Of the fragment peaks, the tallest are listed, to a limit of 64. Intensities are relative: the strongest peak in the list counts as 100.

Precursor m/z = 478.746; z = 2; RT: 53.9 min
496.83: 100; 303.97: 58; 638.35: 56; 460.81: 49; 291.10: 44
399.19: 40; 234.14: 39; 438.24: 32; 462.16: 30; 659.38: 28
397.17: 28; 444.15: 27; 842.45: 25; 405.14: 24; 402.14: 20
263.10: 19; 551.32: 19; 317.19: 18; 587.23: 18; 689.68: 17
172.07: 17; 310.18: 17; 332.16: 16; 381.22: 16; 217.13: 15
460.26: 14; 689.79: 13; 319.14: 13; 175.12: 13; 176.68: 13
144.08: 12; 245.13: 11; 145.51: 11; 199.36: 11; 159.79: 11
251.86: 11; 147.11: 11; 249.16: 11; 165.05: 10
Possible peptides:
- NGFSLGFSK (85%)
Molecular formula: C44H65N11O13
Calculated monoisotopic mass: 955.4763 Da
Share of listed intensity explained: 26%
Cleavages seen: 8 of 8
Observed mass: 955.477 Da
Assignments:
a2: 144.08
y1: 147.11
b2: 172.07
y2: 234.14
b3: 319.14
y3: 381.22
y4: 438.24
y5: 551.32
y6: 638.35
y8: 842.45

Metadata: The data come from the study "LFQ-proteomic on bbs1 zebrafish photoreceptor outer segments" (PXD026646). The sample material stems from Danio rerio. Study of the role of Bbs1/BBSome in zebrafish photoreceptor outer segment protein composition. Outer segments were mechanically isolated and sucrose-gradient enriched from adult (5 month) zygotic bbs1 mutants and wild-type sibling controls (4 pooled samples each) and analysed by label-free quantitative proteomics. The sample: material: photoreceptor outer segments (retina); genotype: bbs1 knockout; time: adult, 5 months; extract: sucrose gradient enriched outer segments. Digestion: trypsin. Note that the data were acquired on Q Exactive HF with HCD fragmentation.